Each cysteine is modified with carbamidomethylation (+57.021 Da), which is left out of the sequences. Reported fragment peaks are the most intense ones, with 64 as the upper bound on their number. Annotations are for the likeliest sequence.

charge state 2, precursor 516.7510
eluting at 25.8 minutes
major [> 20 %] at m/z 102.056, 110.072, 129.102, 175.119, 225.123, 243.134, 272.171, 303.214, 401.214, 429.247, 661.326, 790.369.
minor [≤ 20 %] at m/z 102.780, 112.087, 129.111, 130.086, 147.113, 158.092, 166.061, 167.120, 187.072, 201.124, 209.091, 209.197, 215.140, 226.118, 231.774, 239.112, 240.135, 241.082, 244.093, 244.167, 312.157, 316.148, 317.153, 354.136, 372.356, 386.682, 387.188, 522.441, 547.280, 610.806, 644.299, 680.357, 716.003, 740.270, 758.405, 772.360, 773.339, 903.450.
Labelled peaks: {"175.119": "y_1", "303.214": "y_2", "547.280": "y_4", "661.326": "y_5", "790.369": "y_6", "903.450": "y_7", "243.134": "b_2", "158.092": "y_1-17", "401.214": "y_3-17", "644.299": "y_5-17", "772.360": "y_6-18", "773.339": "y_6-17", "386.682": "y_6-18^2", "225.123": "b_2-18", "102.056": "a_1", "215.140": "a_2", "244.093": "int EN", "112.087": "immonium R-17"}
Proposed peptide: (ac)-SLENEDKR 99%
Modifications: acetylation on the N-terminus | Chemical formula: C41H69N13O18 | Monoisotopic mass: 1031.4884 Da | Matched intensity: 52% | Cleavages seen: 6 of 7 | Species: Homo sapiens | Precursor neutral mass: 1031.487 Da

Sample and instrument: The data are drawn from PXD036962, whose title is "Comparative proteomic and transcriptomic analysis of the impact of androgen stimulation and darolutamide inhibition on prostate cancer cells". The sample was taken from Homo sapiens. Sample details: strain: VCaP; material: prostate cancer cell line. Peptides were produced with trypsin as the protease. Setup: Q Exactive Plus, HCD.